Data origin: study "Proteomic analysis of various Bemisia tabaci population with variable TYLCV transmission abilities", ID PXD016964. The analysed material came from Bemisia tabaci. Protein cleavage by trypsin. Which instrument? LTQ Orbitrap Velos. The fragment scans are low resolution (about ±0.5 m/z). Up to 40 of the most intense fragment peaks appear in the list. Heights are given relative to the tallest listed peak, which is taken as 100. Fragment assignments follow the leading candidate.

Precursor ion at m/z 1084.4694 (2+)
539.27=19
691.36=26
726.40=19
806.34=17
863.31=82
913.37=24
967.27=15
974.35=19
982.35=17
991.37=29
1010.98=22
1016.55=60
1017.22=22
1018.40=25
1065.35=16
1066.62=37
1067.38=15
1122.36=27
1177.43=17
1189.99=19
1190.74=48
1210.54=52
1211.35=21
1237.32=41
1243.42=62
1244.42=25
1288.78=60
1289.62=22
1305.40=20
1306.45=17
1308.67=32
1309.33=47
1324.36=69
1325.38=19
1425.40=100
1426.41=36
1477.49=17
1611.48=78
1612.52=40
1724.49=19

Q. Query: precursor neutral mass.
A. Subtract 1.00728 from the m/z and multiply the result by 2: 2166.924 Da.

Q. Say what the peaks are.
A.
691.36,y_6
863.31,y_8
991.37,y_9
1122.36,y_10
1237.32,y_11
1324.36,y_12
1425.40,y_13
1611.48,y_14
1724.49,y_15
1177.43,b_10
1305.40,b_11
1477.49,b_13
974.35,y_9-NH3
539.27,b_5-H2O
726.40,b_6-NH3
806.34,y_7 or y_14^2
913.37,b_8-H2O or y_16^2
1306.45,b_11 M+1
1325.38,y_12 M+1
1426.41,y_13 M+1
1612.52,y_14 M+1

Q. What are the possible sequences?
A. DNLTLWTSDMQGDGETEQK - 0.90